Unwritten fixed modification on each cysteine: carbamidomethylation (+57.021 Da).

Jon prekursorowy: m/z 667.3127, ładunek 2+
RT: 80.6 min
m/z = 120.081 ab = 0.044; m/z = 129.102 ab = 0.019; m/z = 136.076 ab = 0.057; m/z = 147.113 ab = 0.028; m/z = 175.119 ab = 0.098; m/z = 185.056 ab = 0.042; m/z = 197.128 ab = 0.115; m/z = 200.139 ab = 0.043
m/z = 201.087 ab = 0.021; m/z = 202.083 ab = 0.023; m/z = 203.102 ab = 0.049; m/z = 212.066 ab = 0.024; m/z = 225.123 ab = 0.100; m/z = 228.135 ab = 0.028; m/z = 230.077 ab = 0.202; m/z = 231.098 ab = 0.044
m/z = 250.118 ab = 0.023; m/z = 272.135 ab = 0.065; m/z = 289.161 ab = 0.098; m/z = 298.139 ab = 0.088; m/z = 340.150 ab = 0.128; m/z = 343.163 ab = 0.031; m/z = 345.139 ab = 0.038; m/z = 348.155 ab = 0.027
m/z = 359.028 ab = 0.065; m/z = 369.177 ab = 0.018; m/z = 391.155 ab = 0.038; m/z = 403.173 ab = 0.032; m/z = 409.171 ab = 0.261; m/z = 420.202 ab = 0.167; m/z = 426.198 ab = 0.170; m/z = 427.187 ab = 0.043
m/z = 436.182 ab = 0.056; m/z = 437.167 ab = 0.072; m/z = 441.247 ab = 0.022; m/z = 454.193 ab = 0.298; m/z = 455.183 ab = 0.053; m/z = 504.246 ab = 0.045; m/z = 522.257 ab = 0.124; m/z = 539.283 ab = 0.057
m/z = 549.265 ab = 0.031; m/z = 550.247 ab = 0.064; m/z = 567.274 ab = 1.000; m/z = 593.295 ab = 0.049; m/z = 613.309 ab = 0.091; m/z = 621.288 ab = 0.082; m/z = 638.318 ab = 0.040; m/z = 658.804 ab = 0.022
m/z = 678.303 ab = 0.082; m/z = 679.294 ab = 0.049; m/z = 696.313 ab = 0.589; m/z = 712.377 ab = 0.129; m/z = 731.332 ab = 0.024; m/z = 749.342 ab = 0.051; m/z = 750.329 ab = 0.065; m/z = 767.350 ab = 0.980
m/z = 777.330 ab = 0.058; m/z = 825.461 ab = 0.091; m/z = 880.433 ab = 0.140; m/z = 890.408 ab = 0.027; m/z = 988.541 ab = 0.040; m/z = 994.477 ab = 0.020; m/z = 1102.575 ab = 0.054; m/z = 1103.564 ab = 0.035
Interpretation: (pyro)-QLDNLAEFMNR
Probability correct: 0.99
PTMs: cyclisation to pyroglutamate on the N-terminus
Chemical formula: C57H88N16O19S
Theoretical neutral mass: 1332.6132 Da
Mass error: -1.8 ppm
Explained intensity: 74%
Precursor neutral mass: 1332.611 Da
Residues whose order the peaks leave open: Q1-L2
Interpreted peaks:
| m/z | ion |
|---|---|
| 567.274 | b5 |
| 767.350 | b7 |
| 696.313 | y5 |
| 454.193 | b4 |
| 230.077 | DN internal |
| 426.198 | a4 |
| 420.202 | y3 |
| 880.433 | y7 |
| 340.150 | b3 |
| 197.128 | a2 |
| 225.123 | b2 |
| 175.119 | y1 |
| 289.161 | y2 |
| 621.288 | b6-NH3 |
| 678.303 | y5-H2O |
| 437.167 | b4-NH3 |
| 750.329 | b7-NH3 |
| 272.135 | y2-NH3 |
| 550.247 | b5-NH3 |
| 539.283 | a5 |
| 436.182 | b4-H2O |
| 749.342 | b7-H2O |
| 120.081 | imm(F) |
| 200.139 | NL-CO internal |
| 638.318 | b6 |
| 403.173 | y3-NH3 |
| 343.163 | LDN internal |
| 549.265 | b5-H2O |
| 228.135 | NL internal |
| 348.155 | AEF internal |
| 202.083 | DN-CO internal |
| 658.804 | precursor-NH3²⁺ |
| 201.087 | AE internal |
| 994.477 | y8 |

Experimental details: The sample material stems from Segatella baroniae B14. Protein extraction, SDS-PAGE, in-gel tryptic digest, STAGE tips; nano-LC (C18, 110 min gradient) on Q Exactive HF-X, label-free quantification with MaxQuant. Sample details: strain: B14; material: cells; medium: M2-B. Digestion enzyme: trypsin. Fragmentation type: HCD.